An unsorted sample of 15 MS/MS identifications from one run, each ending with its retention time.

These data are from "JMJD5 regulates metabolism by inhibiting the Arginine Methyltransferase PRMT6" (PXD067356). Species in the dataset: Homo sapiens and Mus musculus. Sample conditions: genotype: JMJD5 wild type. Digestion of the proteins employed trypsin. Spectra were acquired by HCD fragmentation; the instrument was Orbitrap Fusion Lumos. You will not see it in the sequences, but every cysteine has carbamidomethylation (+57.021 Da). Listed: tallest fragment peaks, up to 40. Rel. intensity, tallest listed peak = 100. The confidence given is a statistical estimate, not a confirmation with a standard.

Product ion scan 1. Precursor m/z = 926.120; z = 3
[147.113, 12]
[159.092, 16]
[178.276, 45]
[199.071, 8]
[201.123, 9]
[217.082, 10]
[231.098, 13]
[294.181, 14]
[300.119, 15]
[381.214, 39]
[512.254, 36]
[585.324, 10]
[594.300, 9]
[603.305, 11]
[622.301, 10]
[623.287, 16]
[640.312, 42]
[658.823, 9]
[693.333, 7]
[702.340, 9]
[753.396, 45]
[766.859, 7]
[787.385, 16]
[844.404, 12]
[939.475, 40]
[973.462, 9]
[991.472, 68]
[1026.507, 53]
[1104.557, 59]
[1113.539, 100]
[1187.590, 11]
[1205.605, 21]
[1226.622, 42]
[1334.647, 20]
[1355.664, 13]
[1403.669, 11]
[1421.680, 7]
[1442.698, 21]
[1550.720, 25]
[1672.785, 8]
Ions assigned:
ion	m/z
y1	147.113
y2	294.181
y3	381.214
y4	512.254
y5	640.312
y6	753.396
y7	939.475
y8	1026.507
y9	1113.539
y10	1226.622
y11	1355.664
y12	1442.698
y14	1672.785
b5	585.324
b7	787.385
b8	844.404
b9	991.472
b10	1104.557
b11	1205.605
b11 2+	603.305
b12	1334.647
b13	1421.680
b14	1550.720
y5-H2O	622.301
y5-NH3	623.287
b9-H2O	973.462
b11-H2O	1187.590
b11-H2O 2+	594.300
b12-H2O 2+	658.823
b13-H2O	1403.669
b13-H2O 2+	702.340
b14-H2O 2+	766.859
int(ES-H2O)	199.071
int(LS)	201.123
int(ES)	217.082
int(TE)	231.098
immonium W	159.092
Peptide: KIDLDSDGFLTESELSSWIQMSFK (0.99)
Recorded at 55.2 min

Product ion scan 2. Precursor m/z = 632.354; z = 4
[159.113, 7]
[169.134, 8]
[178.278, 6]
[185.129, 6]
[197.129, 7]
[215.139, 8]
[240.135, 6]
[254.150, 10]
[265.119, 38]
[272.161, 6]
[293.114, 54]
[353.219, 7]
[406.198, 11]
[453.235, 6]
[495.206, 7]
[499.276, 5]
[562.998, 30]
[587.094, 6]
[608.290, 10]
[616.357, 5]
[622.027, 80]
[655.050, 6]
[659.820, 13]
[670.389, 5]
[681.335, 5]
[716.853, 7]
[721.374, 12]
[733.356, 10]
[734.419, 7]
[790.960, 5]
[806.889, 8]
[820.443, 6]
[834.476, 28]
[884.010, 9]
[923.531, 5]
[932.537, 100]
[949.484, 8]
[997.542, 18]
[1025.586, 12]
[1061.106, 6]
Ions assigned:
ion	m/z
y9	997.542
y9 2+	499.276
y12 2+	670.389
y13 2+	734.419
y14 2+	790.960
y15 2+	834.476
y16 2+	884.010
y17 2+	932.537
y17 3+	622.027
y18 3+	655.050
y19 2+	1025.586
y20 2+	1061.106
b2	293.114
b3	406.198
y17-H2O 2+	923.531
a2	265.119
int(VP-CO)	169.134
int(IA)	185.129
int(VP)	197.129
int(TL)	215.139
int(IAS-H2O)	254.150
int(IAS)	272.161
Peptide: YEIASVPVSLQTLKPVTDRANPK (0.99)
Recorded at 41.0 min

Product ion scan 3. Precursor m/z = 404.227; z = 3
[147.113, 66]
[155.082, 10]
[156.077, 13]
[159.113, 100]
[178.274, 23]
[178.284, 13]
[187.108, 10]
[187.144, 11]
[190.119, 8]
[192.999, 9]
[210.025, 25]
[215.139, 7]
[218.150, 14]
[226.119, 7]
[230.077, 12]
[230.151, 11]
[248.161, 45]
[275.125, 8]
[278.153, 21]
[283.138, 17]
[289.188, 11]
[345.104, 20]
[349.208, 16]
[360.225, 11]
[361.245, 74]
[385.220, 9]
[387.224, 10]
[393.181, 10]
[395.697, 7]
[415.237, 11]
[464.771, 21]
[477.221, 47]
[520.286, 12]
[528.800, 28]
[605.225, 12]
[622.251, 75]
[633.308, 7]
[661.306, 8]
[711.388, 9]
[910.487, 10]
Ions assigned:
ion	m/z
y1	147.113
y2	218.150
y3	289.188
y4	360.225
y5 2+	230.151
y10 2+	464.771
y11 2+	528.800
y12 3+	385.220
b2	155.082
b3	283.138
y11-NH3 2+	520.286
Peptide: GPQARGQGVAAAK (0.99)
Recorded at 8.6 min

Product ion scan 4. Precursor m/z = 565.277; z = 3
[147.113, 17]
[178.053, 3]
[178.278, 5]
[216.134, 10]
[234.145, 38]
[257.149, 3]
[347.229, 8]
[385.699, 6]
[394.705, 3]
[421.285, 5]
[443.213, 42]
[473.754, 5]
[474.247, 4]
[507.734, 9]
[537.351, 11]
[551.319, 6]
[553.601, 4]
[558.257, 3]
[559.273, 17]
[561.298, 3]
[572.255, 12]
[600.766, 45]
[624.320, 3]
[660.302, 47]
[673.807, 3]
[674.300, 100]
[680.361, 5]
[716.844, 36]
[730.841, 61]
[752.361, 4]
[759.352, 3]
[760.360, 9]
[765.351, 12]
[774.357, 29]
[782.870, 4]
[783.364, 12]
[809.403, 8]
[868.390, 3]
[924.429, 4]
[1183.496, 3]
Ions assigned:
ion	m/z
y1	147.113
y2	234.145
y3	347.229
y5	551.319
y6	680.361
y7	809.403
y8	924.429
b4 2+	257.149
b7 2+	385.699
b8 2+	443.213
b9 2+	507.734
b10 2+	572.255
b11 2+	600.766
b12 2+	674.300
b13 2+	730.841
b14 2+	774.357
y2-H2O	216.134
b6-NH3	624.320
b8-NH3	868.390
b11-NH3	1183.496
b14-H2O 2+	765.351
precursor-H2O 3+	559.273
Peptide: ARREAGEDEEGFLSK (0.99)
Recorded at 22.8 min

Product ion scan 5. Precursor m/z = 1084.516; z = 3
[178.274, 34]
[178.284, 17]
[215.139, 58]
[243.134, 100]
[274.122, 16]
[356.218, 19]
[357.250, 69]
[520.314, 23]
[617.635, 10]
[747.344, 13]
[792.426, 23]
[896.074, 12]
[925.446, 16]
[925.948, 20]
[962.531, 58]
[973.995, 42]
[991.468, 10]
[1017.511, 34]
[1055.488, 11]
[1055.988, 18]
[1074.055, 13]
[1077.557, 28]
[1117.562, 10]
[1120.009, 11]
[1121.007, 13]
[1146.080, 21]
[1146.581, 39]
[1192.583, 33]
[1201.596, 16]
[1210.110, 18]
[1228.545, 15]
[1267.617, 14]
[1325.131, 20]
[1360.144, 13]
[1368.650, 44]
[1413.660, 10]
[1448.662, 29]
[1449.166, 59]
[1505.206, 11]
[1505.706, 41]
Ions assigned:
ion	m/z
y3	357.250
y4	520.314
y7	792.426
y9	962.531
y10	1077.557
y11	1192.583
y18 2+	973.995
y19 2+	1017.511
y20 2+	1074.055
y21 2+	1117.562
y22 2+	1146.080
y23 2+	1210.110
y24 2+	1267.617
y25 2+	1325.131
y26 2+	1368.650
y27 2+	1448.662
y28 2+	1505.206
b2	243.134
b3	356.218
y23-NH3 2+	1201.596
y26-NH3 2+	1360.144
a2	215.139
int(LC)	274.122
y22 2+ M+1	1146.581
y27 2+ M+1	1449.166
Peptide: LELCSDDQGSLSPARETSIDDGLGSQYPLK (0.99)
Recorded at 41.0 min

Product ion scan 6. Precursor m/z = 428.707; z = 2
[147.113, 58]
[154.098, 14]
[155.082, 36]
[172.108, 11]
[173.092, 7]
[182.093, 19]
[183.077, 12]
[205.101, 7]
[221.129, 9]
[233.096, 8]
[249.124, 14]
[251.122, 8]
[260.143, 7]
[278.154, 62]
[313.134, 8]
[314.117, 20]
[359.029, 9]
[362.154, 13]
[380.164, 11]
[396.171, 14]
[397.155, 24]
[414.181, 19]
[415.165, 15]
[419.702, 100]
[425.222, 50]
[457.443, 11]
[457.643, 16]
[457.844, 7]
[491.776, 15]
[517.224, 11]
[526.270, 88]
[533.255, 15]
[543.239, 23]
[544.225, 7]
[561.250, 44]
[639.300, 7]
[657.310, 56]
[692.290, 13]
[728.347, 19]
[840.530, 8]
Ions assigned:
ion	m/z
y1	147.113
y2	278.154
y3	425.222
y4	526.270
y5	657.310
y6	728.347
y2-H2O	260.143
y5-H2O	639.300
b2-H2O	182.093
b2-NH3	183.077
b3-H2O	313.134
b3-NH3	314.117
b4-H2O	414.181
b4-NH3	415.165
b5-H2O	561.250
b6-H2O	692.290
a2	172.108
precursor-H2O 2+	419.702
int(MT-CO)	205.101
int(TF-CO)	221.129
int(MT)	233.096
int(TF)	249.124
int(MTF-H2O)	362.154
int(MTF)	380.164
Peptide: QAMTFMK (0.99)
Recorded at 27.5 min

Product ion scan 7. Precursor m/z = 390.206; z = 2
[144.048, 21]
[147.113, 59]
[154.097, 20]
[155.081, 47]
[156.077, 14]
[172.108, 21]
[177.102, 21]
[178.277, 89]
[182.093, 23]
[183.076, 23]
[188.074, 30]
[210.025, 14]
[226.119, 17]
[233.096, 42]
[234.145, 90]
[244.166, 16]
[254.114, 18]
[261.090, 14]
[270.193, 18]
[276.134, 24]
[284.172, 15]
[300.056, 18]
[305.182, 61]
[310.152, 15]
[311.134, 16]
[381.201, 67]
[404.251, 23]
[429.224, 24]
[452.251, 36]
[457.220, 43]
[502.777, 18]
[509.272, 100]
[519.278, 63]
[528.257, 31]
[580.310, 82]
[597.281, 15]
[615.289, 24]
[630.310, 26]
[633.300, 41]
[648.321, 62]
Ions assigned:
ion	m/z
y1	147.113
y2	234.145
y3	305.182
y4	452.251
y5	509.272
y6	580.310
b7	633.300
b2-H2O	182.093
b2-NH3	183.076
b3-NH3	254.114
b4-H2O	310.152
b4-NH3	311.134
b5-H2O	457.220
b6-H2O	528.257
b7-H2O	615.289
a2	172.108
precursor-H2O 2+	381.201
int(AGF)	276.134
Peptide: QAAGFASK (0.99)
Recorded at 11.1 min

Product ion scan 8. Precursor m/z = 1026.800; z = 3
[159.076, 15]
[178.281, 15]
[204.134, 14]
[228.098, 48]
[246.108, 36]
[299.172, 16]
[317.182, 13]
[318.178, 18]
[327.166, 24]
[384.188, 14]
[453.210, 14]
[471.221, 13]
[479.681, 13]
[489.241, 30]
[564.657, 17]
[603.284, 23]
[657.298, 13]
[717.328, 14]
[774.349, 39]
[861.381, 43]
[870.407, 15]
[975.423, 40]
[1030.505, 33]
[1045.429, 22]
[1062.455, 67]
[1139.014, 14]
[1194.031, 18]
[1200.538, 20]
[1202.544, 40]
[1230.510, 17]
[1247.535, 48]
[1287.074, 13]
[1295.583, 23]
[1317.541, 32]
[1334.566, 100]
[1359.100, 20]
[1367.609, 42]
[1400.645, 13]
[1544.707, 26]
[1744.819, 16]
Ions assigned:
ion	m/z
y2	204.134
y3	318.178
y5	489.241
y6	603.284
y7	717.328
y8	774.349
y9	861.381
y10	975.423
y11	1062.455
y13	1247.535
y14	1334.566
y26 2+	1202.544
y29 2+	1367.609
b2	159.076
b3	246.108
b11	1030.505
b17	1544.707
b19	1744.819
b28 2+	1295.583
y11-NH3	1045.429
y13-NH3	1230.510
y14-NH3	1317.541
y26-NH3 2+	1194.031
y29-NH3 2+	1359.100
b3-H2O	228.098
b4-H2O	327.166
b5-H2O	384.188
b6-H2O	471.221
b7-H2O	657.298
b28-NH3 2+	1287.074
Peptide: TGSVGSWGAARGPSGTDTVSGQSNSGNNGNNGK (0.99)
Recorded at 26.0 min

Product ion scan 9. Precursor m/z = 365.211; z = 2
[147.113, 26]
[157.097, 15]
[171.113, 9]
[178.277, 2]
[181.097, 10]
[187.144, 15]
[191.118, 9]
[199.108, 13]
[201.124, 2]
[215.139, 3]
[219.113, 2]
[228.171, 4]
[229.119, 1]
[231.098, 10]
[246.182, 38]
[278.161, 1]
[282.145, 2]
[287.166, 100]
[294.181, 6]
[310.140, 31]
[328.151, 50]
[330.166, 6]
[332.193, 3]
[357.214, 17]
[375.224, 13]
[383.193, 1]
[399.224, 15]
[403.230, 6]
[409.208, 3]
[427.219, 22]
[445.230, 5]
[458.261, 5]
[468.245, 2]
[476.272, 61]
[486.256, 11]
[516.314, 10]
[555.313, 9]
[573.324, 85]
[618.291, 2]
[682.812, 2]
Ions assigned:
ion	m/z
y1	147.113
y2	246.182
y3	375.224
y4	476.272
y5	573.324
y5 2+	287.166
b2	157.097
y2-H2O	228.171
y3-H2O	357.214
y4-H2O	458.261
y5-H2O	555.313
y5-H2O 2+	278.161
int(PT-CO)	171.113
int(PT-H2O)	181.097
int(PT)	199.108
int(EV-CO)	201.124
int(EV)	229.119
int(TE)	231.098
int(PTE-H2O)	310.140
int(PTE)	328.151
int(TEV)	330.166
int(VPTE)	427.219
Peptide: GVPTEVK (0.95)
Recorded at 17.9 min

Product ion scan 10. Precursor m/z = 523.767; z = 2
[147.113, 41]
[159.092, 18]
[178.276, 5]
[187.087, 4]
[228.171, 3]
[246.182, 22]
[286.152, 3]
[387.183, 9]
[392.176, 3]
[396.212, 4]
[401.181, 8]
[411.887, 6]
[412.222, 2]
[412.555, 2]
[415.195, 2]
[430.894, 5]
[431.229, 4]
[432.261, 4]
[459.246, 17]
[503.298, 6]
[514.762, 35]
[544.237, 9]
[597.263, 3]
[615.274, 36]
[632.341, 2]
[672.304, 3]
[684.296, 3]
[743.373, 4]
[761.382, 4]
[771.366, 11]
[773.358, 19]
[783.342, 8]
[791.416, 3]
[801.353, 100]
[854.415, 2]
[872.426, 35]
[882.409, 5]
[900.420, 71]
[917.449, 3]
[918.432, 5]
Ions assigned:
ion	m/z
y1	147.113
y2	246.182
y3	432.261
y4	503.298
y5	632.341
y6	761.382
y7 2+	459.246
b2	286.152
b3	415.195
b4	544.237
b5	615.274
b6	801.353
b6 2+	401.181
b7	900.420
y2-H2O	228.171
y6-H2O	743.373
b5-H2O	597.263
b6-H2O	783.342
b6-H2O 2+	392.176
b7-H2O	882.409
a6	773.358
a7	872.426
precursor-H2O 2+	514.762
immonium W	159.092
Peptide: EREEAWVK (0.99)
Recorded at 20.0 min

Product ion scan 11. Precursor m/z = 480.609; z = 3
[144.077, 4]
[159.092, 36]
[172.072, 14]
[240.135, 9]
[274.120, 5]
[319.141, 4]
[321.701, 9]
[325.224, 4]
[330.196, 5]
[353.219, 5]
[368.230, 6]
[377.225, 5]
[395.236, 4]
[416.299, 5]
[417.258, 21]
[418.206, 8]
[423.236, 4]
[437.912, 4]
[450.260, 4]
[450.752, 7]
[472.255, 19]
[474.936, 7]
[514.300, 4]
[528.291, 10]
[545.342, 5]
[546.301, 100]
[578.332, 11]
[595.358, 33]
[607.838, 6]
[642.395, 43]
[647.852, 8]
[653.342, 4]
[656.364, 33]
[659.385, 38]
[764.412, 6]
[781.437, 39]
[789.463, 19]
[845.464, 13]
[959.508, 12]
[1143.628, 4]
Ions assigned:
ion	m/z
y4	417.258
y5	546.301
y6	659.385
y6 2+	330.196
y7	845.464
y7 2+	423.236
y8	959.508
y10	1143.628
y11 2+	607.838
y12 2+	656.364
y12 3+	437.912
b4	368.230
b6	595.358
b7	781.437
y5-H2O	528.291
y12-NH3 2+	647.852
b6-NH3	578.332
b7-NH3	764.412
precursor-NH3 3+	474.936
int(PAA)	240.135
int(PAAI)	353.219
int(PAAINW)	653.342
immonium W	159.092
Peptide: KPAAINWIEGRGK (0.99)
Recorded at 28.7 min

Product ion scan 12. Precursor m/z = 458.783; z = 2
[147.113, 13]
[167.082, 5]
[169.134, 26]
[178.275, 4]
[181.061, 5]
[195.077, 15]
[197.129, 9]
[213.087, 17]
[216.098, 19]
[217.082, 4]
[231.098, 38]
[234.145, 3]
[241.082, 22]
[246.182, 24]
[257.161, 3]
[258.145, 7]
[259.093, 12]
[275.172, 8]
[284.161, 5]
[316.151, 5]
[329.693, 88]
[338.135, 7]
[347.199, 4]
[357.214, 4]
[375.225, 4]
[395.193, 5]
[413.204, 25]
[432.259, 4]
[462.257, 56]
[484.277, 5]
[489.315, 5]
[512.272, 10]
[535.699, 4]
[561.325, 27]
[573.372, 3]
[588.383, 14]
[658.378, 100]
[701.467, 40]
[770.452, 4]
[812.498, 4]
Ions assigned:
ion	m/z
y1	147.113
y2	234.145
y4	489.315
y5	588.383
y6	701.467
b2	216.098
b7	770.452
y7-NH3	812.498
Peptide: SQLVRVSK (0.99)
Likely also present: EEPVSEVK, charge 2, m/z 458.74; its peaks: y2 246.182, b2 259.093, y3 375.225, y4 462.257, y5 561.325, y6 658.378
Recorded at 18.1 min

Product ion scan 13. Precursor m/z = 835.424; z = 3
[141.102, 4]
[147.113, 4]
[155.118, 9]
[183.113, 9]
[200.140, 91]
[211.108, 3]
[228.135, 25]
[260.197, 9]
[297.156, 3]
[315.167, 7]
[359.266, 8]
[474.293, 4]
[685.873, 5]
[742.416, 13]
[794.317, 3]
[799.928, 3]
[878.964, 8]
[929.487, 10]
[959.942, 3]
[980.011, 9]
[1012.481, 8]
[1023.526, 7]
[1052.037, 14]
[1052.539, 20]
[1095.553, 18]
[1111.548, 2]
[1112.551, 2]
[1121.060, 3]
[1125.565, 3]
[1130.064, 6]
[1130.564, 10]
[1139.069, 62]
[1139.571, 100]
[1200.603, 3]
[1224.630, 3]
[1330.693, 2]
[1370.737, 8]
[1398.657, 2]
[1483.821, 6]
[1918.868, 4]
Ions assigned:
ion	m/z
y1	147.113
y2	260.197
y3	359.266
y4	474.293
y12	1370.737
y12 2+	685.873
y13	1483.821
y13 2+	742.416
y14 2+	799.928
y16 2+	878.964
y17 2+	929.487
y18 2+	980.011
y19 2+	1023.526
y20 2+	1052.037
y21 2+	1095.553
y22 2+	1139.069
b2	228.135
b3	315.167
y22-H2O 2+	1130.064
y22-NH3 2+	1130.564
b2-NH3	211.108
b3-H2O	297.156
a2	200.140
y20 2+ M+1	1052.539
y22 2+ M+1	1139.571
Peptide: NISSGSTTSADLPNRTNSNLDVLK (0.99)
Recorded at 33.5 min

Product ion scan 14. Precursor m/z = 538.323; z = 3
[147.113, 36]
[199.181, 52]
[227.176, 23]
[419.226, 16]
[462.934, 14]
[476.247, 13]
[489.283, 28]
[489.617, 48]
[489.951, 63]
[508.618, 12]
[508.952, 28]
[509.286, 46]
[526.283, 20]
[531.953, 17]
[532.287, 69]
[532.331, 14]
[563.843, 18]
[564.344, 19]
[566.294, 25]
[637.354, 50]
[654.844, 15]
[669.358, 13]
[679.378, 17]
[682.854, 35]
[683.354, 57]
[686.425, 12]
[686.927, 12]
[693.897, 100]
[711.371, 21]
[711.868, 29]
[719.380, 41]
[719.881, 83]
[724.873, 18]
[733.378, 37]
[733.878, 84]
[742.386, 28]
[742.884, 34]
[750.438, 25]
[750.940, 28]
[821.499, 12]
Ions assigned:
ion	m/z
y1	147.113
y4	419.226
y5	566.294
y6	679.378
y11 2+	637.354
y12 2+	693.897
y12 3+	462.934
y13 2+	750.438
b2	227.176
b7	821.499
a2	199.181
int(LFSQ)	476.247
y13 2+ M+1	750.940
Peptide: LLLHRSTLLFSQGK (0.99)
Recorded at 34.2 min

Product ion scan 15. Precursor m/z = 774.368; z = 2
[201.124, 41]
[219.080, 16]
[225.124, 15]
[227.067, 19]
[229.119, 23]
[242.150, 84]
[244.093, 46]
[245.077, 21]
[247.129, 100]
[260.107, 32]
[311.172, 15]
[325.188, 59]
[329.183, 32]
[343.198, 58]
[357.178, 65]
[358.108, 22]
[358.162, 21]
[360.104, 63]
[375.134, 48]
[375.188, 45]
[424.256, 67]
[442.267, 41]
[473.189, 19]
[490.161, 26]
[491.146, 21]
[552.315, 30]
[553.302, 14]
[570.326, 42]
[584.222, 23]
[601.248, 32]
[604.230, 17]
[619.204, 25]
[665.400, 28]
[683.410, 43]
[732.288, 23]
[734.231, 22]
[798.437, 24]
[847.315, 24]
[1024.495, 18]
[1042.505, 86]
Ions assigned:
ion	m/z
y2	247.129
y3	375.188
b2	242.150
b3	343.198
b4	442.267
b5	570.326
b6	683.410
b7	798.437
b9	1042.505
y2-H2O	229.119
y3-H2O	357.178
y3-NH3	358.162
y5-NH3	604.230
y6-H2O	732.288
y7-H2O	847.315
b2-NH3	225.124
b3-H2O	325.188
b4-H2O	424.256
b5-H2O	552.315
b5-NH3	553.302
b6-H2O	665.400
b9-H2O	1024.495
int(TV)	201.124
int(DE-H2O)	227.067
int(QD)	244.093
int(DE)	245.077
int(MQ)	260.107
int(QTV-H2O)	311.172
int(QTV)	329.183
int(DED)	360.104
int(DMQ)	375.134
int(LDED)	473.189
int(DMQD)	490.161
int(DEDM)	491.146
Peptide: LQTVQLDEDMQDL (0.99)
Recorded at 44.1 min